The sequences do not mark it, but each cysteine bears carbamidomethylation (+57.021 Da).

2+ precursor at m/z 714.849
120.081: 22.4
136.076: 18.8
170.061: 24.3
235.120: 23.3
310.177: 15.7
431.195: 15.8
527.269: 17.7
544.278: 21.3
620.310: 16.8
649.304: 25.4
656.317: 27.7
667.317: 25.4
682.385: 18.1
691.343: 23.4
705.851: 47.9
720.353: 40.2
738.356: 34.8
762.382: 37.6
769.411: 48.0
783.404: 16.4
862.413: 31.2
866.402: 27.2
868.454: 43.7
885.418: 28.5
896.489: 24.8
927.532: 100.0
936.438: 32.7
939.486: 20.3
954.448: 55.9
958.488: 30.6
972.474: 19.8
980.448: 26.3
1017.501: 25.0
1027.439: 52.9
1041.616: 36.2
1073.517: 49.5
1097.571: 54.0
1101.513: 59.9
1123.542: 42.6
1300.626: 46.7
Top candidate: HPADFVAFSFYK
Confidence in the match: fairly high
Molecular formula: C71H93N15O17
Calculated mass: 1427.6874 Da
Cleavages seen: 7 of 11
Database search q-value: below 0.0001
Stretches of unproven order: H1-P2, D4-V6, Y11-K12
Labelled peaks: 120.081: imm(F), 136.076: imm(Y), 235.120: b2, 310.177: y2, 431.195: int PADF, 544.278: y4, 649.304: b6-H2O, 667.317: b6, 691.343: y5, 705.851: precursor-H2O++, 720.353: b7-H2O, 738.356: b7, 762.382: y6, 885.418: b8, 954.448: b9-H2O, 972.474: b9, 1101.513: b10-H2O, 1123.542: y9

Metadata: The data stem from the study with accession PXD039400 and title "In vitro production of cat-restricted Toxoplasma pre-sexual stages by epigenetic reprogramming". Organisms in this study: Homo sapiens and Toxoplasma gondii RH. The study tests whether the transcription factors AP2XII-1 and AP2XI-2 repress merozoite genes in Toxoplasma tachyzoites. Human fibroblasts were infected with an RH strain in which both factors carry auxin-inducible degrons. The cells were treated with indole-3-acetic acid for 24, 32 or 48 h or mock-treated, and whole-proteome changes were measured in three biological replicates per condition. Recorded for this sample: strain: RH AP2XII-1 mAID / AP2XI-2 mAID; material: infected human foreskin fibroblast cells; genotype: AP2XII-1 and AP2XI-2 conditional double knockdown (auxin-inducible degron); treatment: indole-3-acetic acid (AP2 depletion); time: 48 h; medium: DMEM with 10% fetal bovine serum. The protease used was trypsin. MS instrument: Q Exactive HF.